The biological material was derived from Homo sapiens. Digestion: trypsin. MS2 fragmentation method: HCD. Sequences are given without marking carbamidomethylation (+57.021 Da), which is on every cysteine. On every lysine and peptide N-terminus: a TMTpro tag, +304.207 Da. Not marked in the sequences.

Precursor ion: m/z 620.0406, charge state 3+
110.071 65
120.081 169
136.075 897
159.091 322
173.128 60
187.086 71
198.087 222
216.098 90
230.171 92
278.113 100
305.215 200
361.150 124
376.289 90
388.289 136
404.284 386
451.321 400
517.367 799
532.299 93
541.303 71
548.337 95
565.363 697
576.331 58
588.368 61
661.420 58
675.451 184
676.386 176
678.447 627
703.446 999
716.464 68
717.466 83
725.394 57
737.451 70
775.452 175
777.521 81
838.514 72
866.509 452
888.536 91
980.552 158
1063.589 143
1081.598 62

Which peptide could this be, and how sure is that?
VLWYNTVLNK
Estimated confidence: 0.99
Other possibilities: nothing close

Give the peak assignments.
{"451.321": "y_1 +K", "565.363": "y_2 +N", "678.447": "y_3 +L", "777.521": "y_4 +V", "404.284": "b_1 +V", "517.367": "b_2 +L", "703.446": "b_3 +W", "866.509": "b_4 +Y", "980.552": "b_5 +N", "1081.598": "b_6 +T", "548.337": "y_2-NH3", "661.420": "y_3-NH3", "1063.589": "b_6-H2O", "376.289": "a_1", "675.451": "a_3", "838.514": "a_4", "198.087": "internal-NT-H2O", "216.098": "internal-NT", "278.113": "internal-YN", "136.075": "Y immonium", "159.091": "W immonium", "305.215": "whole tag"}

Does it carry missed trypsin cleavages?
It has none.

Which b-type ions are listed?
b1, b2, b3, b4, b5 and b6.